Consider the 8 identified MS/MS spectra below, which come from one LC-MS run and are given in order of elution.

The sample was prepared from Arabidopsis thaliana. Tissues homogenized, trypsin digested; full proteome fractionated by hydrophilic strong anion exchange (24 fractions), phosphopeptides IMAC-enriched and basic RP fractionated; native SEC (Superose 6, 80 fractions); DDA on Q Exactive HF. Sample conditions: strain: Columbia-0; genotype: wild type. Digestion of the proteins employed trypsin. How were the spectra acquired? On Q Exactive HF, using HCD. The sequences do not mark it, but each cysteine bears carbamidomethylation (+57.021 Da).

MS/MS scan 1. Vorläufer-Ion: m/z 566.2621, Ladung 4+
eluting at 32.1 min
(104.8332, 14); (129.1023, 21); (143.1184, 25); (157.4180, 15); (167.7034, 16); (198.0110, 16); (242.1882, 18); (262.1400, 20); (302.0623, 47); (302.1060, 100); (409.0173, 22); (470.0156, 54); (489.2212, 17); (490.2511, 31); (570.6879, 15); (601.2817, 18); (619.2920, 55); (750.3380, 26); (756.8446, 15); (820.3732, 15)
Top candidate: LKHEEDKEAASSDAMEVEDK at M+1 [good, 90%]
Marked peaks:
619.2920  y5
490.2511  y4
750.3380  y6
129.1023  y1-H2O
262.1400  y2
601.2817  y5-H2O
242.1882  b2

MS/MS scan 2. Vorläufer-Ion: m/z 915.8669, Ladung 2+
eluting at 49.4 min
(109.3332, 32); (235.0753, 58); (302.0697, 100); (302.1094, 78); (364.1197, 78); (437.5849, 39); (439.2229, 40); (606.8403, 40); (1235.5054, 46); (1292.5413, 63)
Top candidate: M[Oxidation]SESSGCTGSDLYEYK at M+1 [good, 85%]
Marked peaks:
364.1197  b3
1292.5413  y11
235.0753  b2
1235.5054  y10
439.2229  y3

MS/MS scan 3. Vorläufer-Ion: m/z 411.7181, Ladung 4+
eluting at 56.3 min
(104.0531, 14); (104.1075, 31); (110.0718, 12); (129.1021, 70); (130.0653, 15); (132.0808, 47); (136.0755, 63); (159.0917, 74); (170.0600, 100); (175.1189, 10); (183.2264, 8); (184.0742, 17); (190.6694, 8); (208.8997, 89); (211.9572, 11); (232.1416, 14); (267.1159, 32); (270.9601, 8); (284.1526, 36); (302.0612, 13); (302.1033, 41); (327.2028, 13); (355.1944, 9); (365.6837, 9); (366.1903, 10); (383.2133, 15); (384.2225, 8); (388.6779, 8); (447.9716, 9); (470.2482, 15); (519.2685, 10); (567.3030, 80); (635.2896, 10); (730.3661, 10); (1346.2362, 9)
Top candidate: WLKPTGVMYPSHAR at M+1 [good, 90%]
Marked peaks:
567.3030  y5
159.0917  imm W
136.0755  imm Y
284.1526  y5²⁺
383.2133  y3
470.2482  y4
104.0531  imm M
327.2028  int. KPT
110.0718  imm H
730.3661  y6
366.1903  y3-NH3
175.1189  y1
365.6837  y6²⁺
384.2225  int. KPTG

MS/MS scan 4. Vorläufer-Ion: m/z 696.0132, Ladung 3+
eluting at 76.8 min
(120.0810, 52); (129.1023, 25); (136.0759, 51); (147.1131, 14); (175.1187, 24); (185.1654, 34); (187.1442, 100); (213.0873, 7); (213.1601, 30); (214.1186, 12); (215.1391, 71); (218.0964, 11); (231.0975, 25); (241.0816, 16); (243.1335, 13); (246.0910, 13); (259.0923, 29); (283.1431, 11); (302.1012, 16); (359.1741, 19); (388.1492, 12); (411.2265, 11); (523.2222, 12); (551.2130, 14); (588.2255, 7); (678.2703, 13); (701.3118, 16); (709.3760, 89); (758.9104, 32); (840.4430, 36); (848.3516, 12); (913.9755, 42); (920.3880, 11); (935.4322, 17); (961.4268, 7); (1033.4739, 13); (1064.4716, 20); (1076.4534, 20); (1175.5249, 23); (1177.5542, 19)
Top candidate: EEFYVPRDEVFEEIKR at M+1 [good, 90%]
Marked peaks:
709.3760  y11²⁺
215.1391  int. EI-CO
120.0810  imm F
136.0759  imm Y
913.9755  y14²⁺
840.4430  y13²⁺
758.9104  y12²⁺
259.0923  b2
231.0975  a2
175.1187  y1
241.0816  b2-H2O
551.2130  b4-H2O
243.1335  int. EI
388.1492  b3-H2O
411.2265  y6²⁺

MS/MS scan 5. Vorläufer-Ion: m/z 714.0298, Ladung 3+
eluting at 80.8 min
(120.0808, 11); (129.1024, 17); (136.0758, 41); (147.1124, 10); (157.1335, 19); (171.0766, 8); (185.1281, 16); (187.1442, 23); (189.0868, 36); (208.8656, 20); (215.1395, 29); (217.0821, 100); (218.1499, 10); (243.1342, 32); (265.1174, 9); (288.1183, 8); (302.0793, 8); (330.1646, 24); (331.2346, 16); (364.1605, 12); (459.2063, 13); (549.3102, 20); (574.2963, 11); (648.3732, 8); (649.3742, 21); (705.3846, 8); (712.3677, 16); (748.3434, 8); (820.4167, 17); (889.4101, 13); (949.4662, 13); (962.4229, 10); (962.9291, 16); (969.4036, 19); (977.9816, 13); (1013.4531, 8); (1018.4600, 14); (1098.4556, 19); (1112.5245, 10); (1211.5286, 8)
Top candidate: LAPEHPLPTAYEDSWTALK at M+1 [good, 90%]
Marked peaks:
136.0758  imm Y
157.1335  a2
820.4167  y7
129.1024  y1-H2O
185.1281  b2
331.2346  y3
977.9816  y17²⁺
949.4662  y8
364.1605  int. PEH
574.2963  int. PEHPL
1112.5245  y9
147.1124  y1
705.3846  y6

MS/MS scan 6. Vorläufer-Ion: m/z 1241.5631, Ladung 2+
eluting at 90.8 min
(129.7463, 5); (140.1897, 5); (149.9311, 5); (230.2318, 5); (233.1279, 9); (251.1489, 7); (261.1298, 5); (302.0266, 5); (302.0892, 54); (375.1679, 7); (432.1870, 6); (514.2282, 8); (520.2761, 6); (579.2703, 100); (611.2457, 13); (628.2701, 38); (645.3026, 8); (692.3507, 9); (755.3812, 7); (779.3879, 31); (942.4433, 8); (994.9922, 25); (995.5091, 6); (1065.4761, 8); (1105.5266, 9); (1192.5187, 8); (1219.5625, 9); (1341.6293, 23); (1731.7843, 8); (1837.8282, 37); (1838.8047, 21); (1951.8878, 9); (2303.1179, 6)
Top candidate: VGPYNNPQETYNYYSLPFCR [good, 90%]
Marked peaks:
579.2703  y4
628.2701  b6-NH3
1837.8282  y14
779.3879  y6
1105.5266  y8
1951.8878  y15
1219.5625  y9
692.3507  y5
942.4433  y7
645.3026  b6
514.2282  b5-NH3
375.1679  int. PYN
432.1870  int. GPYN

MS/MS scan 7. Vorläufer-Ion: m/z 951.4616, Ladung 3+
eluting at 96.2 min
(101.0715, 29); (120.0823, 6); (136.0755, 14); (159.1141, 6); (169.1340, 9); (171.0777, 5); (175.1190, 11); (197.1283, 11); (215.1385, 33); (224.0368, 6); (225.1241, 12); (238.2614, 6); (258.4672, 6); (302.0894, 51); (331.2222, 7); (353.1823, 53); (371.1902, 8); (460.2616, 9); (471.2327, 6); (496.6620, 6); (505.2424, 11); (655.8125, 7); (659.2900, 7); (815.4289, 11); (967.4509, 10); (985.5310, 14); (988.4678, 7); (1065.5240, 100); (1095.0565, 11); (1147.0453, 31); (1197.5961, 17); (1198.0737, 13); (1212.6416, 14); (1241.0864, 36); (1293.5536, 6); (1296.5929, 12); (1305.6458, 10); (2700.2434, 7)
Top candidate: ELQSTYPVFFLTDAGNEIHNDERR at M+1 [good, 90%]
Marked peaks:
1065.5240  b9
353.1823  b3-H2O
1241.0864  y21²⁺
215.1385  a2
1147.0453  y19²⁺
101.0715  imm Q
1197.5961  y20²⁺
136.0755  imm Y
225.1241  b2-H2O
1296.5929  y22-NH3²⁺
175.1190  y1
197.1283  int. PV
967.4509  y16²⁺
460.2616  y3
169.1340  int. PV-CO
371.1902  b3
331.2222  y2
655.8125  y11²⁺
120.0823  imm F

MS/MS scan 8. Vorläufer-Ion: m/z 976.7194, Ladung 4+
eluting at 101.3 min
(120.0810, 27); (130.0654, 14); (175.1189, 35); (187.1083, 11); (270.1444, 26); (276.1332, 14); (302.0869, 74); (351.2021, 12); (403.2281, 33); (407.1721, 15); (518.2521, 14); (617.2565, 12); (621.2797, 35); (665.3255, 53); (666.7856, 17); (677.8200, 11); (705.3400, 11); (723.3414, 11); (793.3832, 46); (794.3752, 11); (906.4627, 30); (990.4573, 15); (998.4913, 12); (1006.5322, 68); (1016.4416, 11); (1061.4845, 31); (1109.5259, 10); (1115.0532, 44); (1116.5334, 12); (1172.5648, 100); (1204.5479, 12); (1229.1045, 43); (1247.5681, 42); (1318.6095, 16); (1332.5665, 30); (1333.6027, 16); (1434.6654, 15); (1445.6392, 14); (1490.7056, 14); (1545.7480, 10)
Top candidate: VSTFGESHGGGVGCIIDGCPPRIPLTESDLQFDLDR at M+2 [good, 90%]
Marked peaks:
1172.5648  y20²⁺
1006.5322  y17²⁺
665.3255  y5
793.3832  y6
1115.0532  y19²⁺
1229.1045  y21²⁺
175.1189  y1
621.2797  b6
403.2281  y3
1332.5665  b14
906.4627  y7
120.0810  imm F
270.1444  b3-H2O
666.7856  b14²⁺
1434.6654  y12-NH3
1445.6392  b15
518.2521  y4
276.1332  int. QF
187.1083  b2
1016.4416  b11